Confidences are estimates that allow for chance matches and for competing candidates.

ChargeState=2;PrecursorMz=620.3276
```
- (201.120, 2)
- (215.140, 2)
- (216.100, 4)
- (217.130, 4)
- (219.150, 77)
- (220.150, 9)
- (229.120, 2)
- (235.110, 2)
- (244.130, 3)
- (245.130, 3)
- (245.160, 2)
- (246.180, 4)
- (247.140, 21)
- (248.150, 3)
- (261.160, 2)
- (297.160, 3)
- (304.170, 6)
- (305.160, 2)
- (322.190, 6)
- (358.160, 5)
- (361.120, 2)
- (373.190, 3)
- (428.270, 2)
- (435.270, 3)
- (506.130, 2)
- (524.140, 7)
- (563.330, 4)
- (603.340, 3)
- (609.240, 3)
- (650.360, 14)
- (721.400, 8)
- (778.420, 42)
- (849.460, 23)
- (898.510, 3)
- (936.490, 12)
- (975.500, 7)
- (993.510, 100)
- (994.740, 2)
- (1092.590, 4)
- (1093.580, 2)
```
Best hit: FVGSAGASQLFR (very strong, 99%)
Molecular formula: C56H86N16O16
Precursor error: -0.1 ppm
Bond coverage: 10 of 11
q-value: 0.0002
Protein match: Mitochondrial pyruvate carrier 2 (Mpc2, P38718)
Residues: 102-113
Taxon: Rattus norvegicus
Precursor neutral mass: 1238.641 Da
Cleavage: one end was not made by the enzyme
What each peak is: 322.190 (y2+), 435.270 (y3+), 563.330 (y4+), 650.360 (y5+), 721.400 (y6+), 778.420 (y7+), 849.460 (y8+), 936.490 (y9+), 993.510 (y10+), 1092.590 (y11+), 247.140 (b2+), 304.170 (b3+), 305.160 (y2-NH3+), 975.500 (y10-H2O+), 373.190 (b4-H2O+), 219.150 (a2+), 216.100 (int SQ), 244.130 (int VGS), 261.160 (int LF)

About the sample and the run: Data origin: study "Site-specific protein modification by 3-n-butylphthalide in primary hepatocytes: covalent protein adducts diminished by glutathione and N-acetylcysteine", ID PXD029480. Species sampled: Rattus norvegicus. The enzyme used for digestion was trypsin. The instrument in this experiment was Q Exactive HF-X.